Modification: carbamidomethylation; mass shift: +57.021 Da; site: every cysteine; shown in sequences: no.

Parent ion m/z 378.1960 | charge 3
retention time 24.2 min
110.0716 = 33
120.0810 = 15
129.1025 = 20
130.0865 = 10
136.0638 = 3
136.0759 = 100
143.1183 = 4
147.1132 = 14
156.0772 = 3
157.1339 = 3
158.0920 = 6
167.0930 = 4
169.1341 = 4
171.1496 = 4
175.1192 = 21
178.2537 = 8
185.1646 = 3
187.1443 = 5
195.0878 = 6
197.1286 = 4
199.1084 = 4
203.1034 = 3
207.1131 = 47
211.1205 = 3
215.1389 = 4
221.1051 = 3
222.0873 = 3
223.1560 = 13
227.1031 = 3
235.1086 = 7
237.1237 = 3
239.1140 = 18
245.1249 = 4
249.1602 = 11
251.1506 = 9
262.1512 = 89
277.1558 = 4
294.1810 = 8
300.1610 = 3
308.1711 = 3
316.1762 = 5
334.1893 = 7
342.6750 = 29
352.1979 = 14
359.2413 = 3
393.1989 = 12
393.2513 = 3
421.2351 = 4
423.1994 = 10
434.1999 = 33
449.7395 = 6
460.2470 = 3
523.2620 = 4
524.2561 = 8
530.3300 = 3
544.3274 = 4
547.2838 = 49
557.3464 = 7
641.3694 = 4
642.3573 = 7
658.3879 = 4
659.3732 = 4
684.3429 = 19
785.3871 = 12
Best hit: AYLTHIGDSR [confident]
PTMs: none
Molecular formula: C49H77N15O16
Calculated monoisotopic mass: 1131.5673 Da
Intensity explained: 76%
Neutral mass: 1131.566 Da
Peaks accounted for:
110.0716: Imm-H
136.0759: Imm-Y
158.0920: y1-NH3
175.1192: y1
187.1443: int. LT-CO
197.1286: int. LT-H2O
207.1131: a2
211.1205: int. TH-CO
215.1389: int. LT
221.1051: int. TH-H2O
223.1560: int. HI-CO
235.1086: b2
239.1140: int. TH
245.1249: y2-NH3
249.1602: int. YL-CO
251.1506: int. HI
262.1512: y2
277.1558: int. YL
300.1610: y8+++
308.1711: int. HIG
334.1893: int. LTH-H2O
342.6750: y6++
352.1979: int. LTH
393.1989: y7++
423.1994: int. HIGD
434.1999: y4
449.7395: y8++
547.2838: y5
684.3429: y6
785.3871: y7

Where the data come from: Sample species: Moorella thermoacetica ATCC 39073. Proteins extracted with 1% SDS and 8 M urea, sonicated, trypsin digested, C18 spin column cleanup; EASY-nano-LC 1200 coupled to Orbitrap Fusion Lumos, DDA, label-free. Conditions of this sample: strain: ATCC 39073. The proteins underwent trypsin digestion. Peptides were fragmented with HCD and the spectra were recorded on Orbitrap Fusion Lumos.